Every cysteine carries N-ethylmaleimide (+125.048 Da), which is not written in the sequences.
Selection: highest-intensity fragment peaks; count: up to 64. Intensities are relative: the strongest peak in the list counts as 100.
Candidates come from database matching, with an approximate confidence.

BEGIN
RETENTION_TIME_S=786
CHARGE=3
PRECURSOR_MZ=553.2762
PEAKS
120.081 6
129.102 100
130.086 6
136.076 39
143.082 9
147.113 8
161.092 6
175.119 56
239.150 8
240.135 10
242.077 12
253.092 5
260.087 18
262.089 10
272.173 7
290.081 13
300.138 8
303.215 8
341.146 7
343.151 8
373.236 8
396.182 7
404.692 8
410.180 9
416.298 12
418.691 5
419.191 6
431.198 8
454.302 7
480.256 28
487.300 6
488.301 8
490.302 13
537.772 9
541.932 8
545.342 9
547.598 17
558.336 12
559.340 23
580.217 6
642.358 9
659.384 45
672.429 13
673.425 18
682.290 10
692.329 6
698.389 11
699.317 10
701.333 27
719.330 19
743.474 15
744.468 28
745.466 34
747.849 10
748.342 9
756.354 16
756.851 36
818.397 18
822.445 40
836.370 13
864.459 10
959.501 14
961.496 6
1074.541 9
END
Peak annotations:
y1+ +R: 175.12
y2+ +K: 303.22
y3+ +I: 416.30
y4+ +E: 545.34
y5+ +N: 659.38
y6+ +Y: 822.45
y7+ +H: 959.50
y7++: 480.26
y8+ +D: 1074.54
y8++: 537.77
y10++ +CV: 701.33
b5+: 699.32
b6+ +H: 836.37
b6++: 418.69
y5-NH3+: 642.36
y10-H2O++: 692.33
y11-H2O++: 756.35
y11-NH3++: 756.85
b2-H2O+: 239.15
b2-NH3+: 240.14
b2-H2O++: 120.08
b5-NH3+: 682.29
b6-NH3++: 410.18
p-NH3+++: 547.60
DH internal: 253.09
CVDH internal: 580.22
Y immonium: 136.08
Leading candidate: KQCVDHYNEIKR (99%)
Modified residues: only the fixed ones | Elemental formula: C71H112N22O22S | Calculated monoisotopic mass: 1656.8042 Da | Precursor mass error: +1.5 ppm | Bonds covered: 9 of 11 | Precursor neutral mass: 1656.807 Da

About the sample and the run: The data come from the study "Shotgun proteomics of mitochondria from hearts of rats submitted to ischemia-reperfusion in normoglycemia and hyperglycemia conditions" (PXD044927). Sample organism: Rattus norvegicus. Conditions of this sample: material: cardiac mitochondria; treatment: ex vivo ischemia-reperfusion; medium: hyperglycemic Krebs-Henseleit buffer. Protease for the digest: trypsin. MS instrument: Q Exactive HF.